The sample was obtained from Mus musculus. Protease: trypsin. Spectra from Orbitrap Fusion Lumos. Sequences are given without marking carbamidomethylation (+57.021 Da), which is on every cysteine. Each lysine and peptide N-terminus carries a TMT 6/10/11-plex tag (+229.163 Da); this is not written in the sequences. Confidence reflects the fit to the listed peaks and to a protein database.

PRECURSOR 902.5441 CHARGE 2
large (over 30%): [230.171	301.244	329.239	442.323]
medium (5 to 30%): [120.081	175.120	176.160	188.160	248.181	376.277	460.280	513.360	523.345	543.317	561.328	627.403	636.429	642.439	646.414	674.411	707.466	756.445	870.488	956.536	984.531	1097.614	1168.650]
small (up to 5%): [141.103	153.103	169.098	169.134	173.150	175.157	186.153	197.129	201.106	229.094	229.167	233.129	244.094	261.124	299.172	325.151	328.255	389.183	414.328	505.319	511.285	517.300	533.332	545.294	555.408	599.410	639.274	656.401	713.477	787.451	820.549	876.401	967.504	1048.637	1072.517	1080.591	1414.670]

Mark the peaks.
* 120.081 = immonium F
* 229.094 = int(NN)
* 230.171 = tag ion
* 244.094 = int(NE)
* 299.172 = int(LAN)
* 301.244 = a1
* 329.239 = b1
* 376.277 = y1
* 414.328 = a2
* 442.323 = b2
* 513.360 = b3
* 523.345 = y2
* 599.410 = a4
* 627.403 = b4
* 636.429 = y3
* 707.466 = y4
* 756.445 = b5
* 820.549 = y5
* 870.488 = b6
* 956.536 = a7
* 967.504 = b7-NH3
* 984.531 = b7
* 1048.637 = y7
* 1080.591 = b8-NH3
* 1097.614 = b8
* 1168.650 = b9

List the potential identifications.
VLANENNIALFK (confidence 0.99)

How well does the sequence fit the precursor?
theoretical_mz=902.5403; error=+4.2 ppm.

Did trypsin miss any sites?
None.

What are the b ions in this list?
b1, b2, b3, b4, b5, b6, b7, b8 and b9.

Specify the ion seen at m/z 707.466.
The identity of the m/z 707.466 peak is y4: the last 4 residues (ALFK), charge 1+.